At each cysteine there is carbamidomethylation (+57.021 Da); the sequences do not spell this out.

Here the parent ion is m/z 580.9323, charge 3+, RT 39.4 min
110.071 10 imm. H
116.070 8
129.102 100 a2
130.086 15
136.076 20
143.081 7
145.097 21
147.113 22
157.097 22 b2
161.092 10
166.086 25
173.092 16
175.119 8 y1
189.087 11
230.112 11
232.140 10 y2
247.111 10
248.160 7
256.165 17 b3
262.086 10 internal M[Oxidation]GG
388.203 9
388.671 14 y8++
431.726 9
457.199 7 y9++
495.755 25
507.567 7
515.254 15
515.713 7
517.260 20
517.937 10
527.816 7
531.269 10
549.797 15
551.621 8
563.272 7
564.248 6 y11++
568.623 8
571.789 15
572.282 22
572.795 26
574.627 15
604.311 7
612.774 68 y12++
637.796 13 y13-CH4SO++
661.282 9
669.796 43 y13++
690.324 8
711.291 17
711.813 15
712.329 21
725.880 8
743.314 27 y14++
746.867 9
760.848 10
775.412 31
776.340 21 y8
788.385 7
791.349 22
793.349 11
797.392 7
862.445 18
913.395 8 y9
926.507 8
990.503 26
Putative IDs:
#1 GVVM[Oxidation]NPVDHPM[Oxidation]GGGEGR 99%
Mods: oxidation on M4 and oxidation on M11 | Chemical formula: C70H113N23O25S2 | Calculated mass: 1739.7719 Da | Precursor mass error: +1.8 ppm | Intensity explained: 37% | Bonds covered: 9 of 16 | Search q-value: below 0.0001

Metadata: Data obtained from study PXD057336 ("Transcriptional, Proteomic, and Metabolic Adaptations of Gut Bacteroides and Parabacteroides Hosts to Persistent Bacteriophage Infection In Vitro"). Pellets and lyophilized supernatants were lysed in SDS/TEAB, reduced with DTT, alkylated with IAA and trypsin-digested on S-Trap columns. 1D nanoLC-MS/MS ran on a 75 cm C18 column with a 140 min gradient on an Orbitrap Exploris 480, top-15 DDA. The proteins underwent trypsin digestion. For these measurements the instrument was Orbitrap Exploris 480 and fragmentation was done by HCD.